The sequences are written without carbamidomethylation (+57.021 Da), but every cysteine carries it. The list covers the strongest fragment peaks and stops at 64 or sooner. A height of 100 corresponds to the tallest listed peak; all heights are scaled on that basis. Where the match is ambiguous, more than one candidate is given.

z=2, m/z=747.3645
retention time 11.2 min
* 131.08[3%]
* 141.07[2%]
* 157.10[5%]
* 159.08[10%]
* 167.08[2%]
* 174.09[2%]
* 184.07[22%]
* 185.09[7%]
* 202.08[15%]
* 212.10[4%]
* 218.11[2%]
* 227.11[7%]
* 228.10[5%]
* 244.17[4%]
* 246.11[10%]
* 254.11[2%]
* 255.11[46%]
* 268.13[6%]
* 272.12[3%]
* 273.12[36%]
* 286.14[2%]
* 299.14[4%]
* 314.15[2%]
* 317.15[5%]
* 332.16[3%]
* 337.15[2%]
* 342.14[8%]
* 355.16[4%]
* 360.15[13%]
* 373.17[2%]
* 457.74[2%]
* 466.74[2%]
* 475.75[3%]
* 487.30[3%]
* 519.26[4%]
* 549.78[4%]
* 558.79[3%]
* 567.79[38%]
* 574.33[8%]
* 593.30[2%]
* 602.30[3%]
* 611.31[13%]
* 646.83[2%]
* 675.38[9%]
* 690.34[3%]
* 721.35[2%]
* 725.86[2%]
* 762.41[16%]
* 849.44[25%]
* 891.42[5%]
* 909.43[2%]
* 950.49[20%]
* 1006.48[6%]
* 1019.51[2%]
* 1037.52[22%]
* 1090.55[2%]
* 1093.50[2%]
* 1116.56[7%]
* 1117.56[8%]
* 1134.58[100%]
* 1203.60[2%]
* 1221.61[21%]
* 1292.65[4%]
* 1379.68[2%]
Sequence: [+43.0058]-ASASPSTSSTSSRPK [secure]
Modifications: carbamylation on the N-terminus
Precursor mass error: +1.8 ppm
Organism: Homo sapiens
Order taken from the database: S12-R13, P14-K15
Matched peaks: 131.08 internal SA-CO; 141.07 internal SA-H2O; 157.10 internal SP-CO; 159.08 internal SA; 167.08 internal SP-H2O; 174.09 a2; 184.07 b2-H2O; 185.09 internal SP; 202.08 b2; 228.10 internal SAS-H2O; 244.17 y2; 246.11 internal SAS; 254.11 internal SPS-H2O; 255.11 b3-H2O; 268.13 internal PST-H2O; 272.12 internal SPS; 273.12 b3; 286.14 internal PST; 332.16 a4; 342.14 b4-H2O; 360.15 b4; 373.17 internal SPST; 466.74 y9-H2O++; 475.75 y9++; 487.30 y4; 519.26 y10++; 558.79 y11-H2O++; 567.79 y11++; 574.33 y5; 602.30 y12-H2O++; 611.31 y12++; 646.83 y13++; 675.38 y6; 690.34 y14++; 762.41 y7; 849.44 y8; 950.49 y9; 1019.51 y10-H2O; 1037.52 y10; 1116.56 y11-H2O; 1117.56 y11-NH3; 1134.58 y11; 1203.60 y12-H2O; 1221.61 y12; 1292.65 y13; 1379.68 y14

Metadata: Sample origin: Homo sapiens. Experimental condition: clinical group: histologically normal; time: adult; material: CD4+ T cells; extract: basic reversed-phase peptide fractionation; method: basic reversed-phase fractionation, LTQ Orbitrap Elite; fraction: 02. Peptides were generated by digestion with trypsin. The experiment used HCD for fragmentation.